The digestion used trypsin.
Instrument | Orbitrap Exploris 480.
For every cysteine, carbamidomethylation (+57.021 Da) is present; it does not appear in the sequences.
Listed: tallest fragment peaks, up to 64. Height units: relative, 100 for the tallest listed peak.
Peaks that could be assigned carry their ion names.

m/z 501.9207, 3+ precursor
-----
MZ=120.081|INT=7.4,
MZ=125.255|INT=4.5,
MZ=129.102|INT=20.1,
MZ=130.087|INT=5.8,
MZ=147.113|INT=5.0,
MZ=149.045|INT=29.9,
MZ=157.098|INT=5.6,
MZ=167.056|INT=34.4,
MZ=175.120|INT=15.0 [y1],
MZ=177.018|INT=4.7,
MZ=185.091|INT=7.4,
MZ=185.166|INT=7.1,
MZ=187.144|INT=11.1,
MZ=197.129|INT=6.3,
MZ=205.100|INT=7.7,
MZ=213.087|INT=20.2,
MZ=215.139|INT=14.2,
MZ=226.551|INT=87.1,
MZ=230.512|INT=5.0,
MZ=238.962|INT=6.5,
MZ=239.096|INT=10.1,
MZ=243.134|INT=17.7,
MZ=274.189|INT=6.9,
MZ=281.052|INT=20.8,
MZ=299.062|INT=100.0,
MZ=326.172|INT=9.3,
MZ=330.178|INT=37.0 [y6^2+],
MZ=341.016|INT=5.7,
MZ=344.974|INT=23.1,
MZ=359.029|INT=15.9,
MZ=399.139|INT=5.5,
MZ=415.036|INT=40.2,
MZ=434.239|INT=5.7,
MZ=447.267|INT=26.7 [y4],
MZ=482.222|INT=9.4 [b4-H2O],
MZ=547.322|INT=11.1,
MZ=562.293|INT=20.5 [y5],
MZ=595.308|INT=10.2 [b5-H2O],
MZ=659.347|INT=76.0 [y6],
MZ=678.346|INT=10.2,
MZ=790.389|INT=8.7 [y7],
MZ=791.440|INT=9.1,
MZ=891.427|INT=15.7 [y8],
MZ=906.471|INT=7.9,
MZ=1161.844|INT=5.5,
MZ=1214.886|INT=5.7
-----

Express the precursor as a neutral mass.
1502.740 Da, where the mass equals 3 times (m/z − 1.00728).

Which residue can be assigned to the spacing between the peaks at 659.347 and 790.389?
That is a gap of 131.042, so it matches methionine (M) (residue mass 131.040).

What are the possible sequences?
QEIEITMPDGSKR
Confidence in the match: 99%

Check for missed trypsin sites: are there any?
It contains 1, located after K12.